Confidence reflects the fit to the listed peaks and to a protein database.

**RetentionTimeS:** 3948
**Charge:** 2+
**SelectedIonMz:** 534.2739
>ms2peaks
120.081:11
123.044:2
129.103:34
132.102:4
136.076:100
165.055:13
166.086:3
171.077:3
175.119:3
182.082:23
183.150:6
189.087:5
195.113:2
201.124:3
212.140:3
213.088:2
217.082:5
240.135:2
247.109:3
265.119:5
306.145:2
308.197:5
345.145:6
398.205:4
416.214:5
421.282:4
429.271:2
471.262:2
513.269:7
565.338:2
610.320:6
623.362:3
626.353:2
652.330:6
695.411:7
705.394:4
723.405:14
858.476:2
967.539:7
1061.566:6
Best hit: ASKEPPLYY
How sure: confident, 99%
Modifications: none
Molecular formula: C51H74N10O15
Error: -0.2 ppm
Share of listed intensity explained: 58%
Bond coverage: 5 of 8
Measured neutral mass: 1066.533 Da
Fragment matches: y_1 (182.082) | y_2 (345.145) | y_5 (652.330) | b_4 (416.214) | b_5 (513.269) | b_6 (610.320) | b_7 (723.405) | b_4-H2O (398.205) | b_7-H2O (705.394) | a_7 (695.411) | int PP (195.113) | int PPL (308.197) | int PPLY (471.262) | imm. Y (136.076)

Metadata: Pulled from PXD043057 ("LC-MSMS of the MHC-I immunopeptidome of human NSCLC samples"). The sample was obtained from Homo sapiens. Experimental condition: material: lung tumor tissue; clinical group: non-small cell lung carcinoma; extract: MHC class I immunoprecipitation (W6/32), eluted peptides. Note that the peptides were measured with no protease digestion. Instrument | orbitrap.